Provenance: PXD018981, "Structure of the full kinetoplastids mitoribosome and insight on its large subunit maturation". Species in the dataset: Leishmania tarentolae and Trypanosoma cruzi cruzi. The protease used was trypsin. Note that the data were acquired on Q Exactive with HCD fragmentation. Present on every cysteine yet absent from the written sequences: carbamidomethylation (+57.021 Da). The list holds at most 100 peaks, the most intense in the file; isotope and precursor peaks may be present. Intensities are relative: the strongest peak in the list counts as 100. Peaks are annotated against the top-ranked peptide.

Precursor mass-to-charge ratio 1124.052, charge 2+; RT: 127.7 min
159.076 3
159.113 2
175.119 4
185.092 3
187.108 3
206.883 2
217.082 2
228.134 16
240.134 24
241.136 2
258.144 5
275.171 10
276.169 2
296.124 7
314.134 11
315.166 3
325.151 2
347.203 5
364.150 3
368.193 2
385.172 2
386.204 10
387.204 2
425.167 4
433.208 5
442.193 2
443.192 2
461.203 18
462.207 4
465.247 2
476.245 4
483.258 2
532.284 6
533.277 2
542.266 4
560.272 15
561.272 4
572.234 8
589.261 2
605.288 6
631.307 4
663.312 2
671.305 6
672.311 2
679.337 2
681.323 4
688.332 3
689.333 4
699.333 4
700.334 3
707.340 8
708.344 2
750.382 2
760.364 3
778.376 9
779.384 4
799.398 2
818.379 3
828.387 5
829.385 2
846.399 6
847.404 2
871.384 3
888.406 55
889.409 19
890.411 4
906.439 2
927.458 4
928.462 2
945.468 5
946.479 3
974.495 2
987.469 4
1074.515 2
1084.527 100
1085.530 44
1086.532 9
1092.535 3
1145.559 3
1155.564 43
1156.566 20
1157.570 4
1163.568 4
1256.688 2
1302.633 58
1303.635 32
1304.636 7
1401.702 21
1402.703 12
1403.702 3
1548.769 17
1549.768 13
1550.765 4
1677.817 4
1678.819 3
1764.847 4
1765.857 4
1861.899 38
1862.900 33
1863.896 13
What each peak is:
m/z 159.08: b2
m/z 159.11: int(SV-CO)
m/z 175.12: y1
m/z 185.09: int(PS)
m/z 187.11: int(SV)
m/z 217.08: int(SE)
m/z 228.13: int(VQ)
m/z 240.13: b3-H2O
m/z 241.14: b3-H2O M+1
m/z 258.14: b3
m/z 276.17: y2
m/z 296.12: int(PSE-H2O)
m/z 314.13: int(PSE)
m/z 315.17: int(SVQ)
m/z 347.20: y3
m/z 364.15: int(SEF)
m/z 368.19: b4-H2O
m/z 386.20: b4
m/z 387.20: b4 M+1
m/z 442.19: int(QPSE)
m/z 461.20: int(PSEF)
m/z 462.21: int(PSEF) M+1
m/z 465.25: b5-H2O
m/z 476.25: y4
m/z 483.26: b5
m/z 560.27: int(PSEFV)
m/z 561.27: int(PSEFV) M+1
m/z 605.29: y5
m/z 681.32: b7-H2O
m/z 699.33: b7
m/z 700.33: b7 M+1
m/z 707.34: int(PSEFVF)
m/z 708.34: int(PSEFVF) M+1
m/z 828.39: b8-H2O
m/z 829.39: b8-H2O M+1
m/z 846.40: b8
m/z 847.40: b8 M+1
m/z 871.38: y8-NH3
m/z 888.41: y8
m/z 889.41: y8 M+1
m/z 890.41: y8 M+2
m/z 927.46: b9-H2O
m/z 928.46: b9-H2O M+1
m/z 945.47: b9
m/z 946.48: b9 M+1
m/z 987.47: y9
m/z 1084.53: y10
m/z 1085.53: y10 M+1
m/z 1086.53: y10 M+2
m/z 1092.54: b10
m/z 1145.56: b11-H2O
m/z 1155.56: y11
m/z 1156.57: y11 M+1
m/z 1157.57: y11 M+2
m/z 1163.57: b11
m/z 1302.63: y12
m/z 1303.64: y12 M+1
m/z 1304.64: y12 M+2
m/z 1401.70: y13
m/z 1402.70: y13 M+1
m/z 1403.70: y13 M+2
m/z 1548.77: y14
m/z 1549.77: y14 M+1
m/z 1550.77: y14 M+2
m/z 1677.82: y15
m/z 1678.82: y15 M+1
m/z 1764.85: y16
m/z 1765.86: y16 M+1
m/z 1861.90: y17
m/z 1862.90: y17 M+1
m/z 1863.90: y17 M+2
Peptide call: ASVQPSEFVFAPVPGEEEATR, 99%
Modified residues: none; Molecular formula: C100H151N25O34; Calculated monoisotopic mass: 2246.0855 Da; Bond coverage: 17 of 20; Source protein: 3-methyl-2-oxobutanoate dehydrogenase (2-methylpropanoyl-transferring) (LtaPh_3501600, A0A640KSL7); Residues: 24-44; Species: Leishmania tarentolae; Precursor neutral mass: 2246.089 Da; Termini: one end was not made by the enzyme; Order taken from the database: A1-S2, P14-E16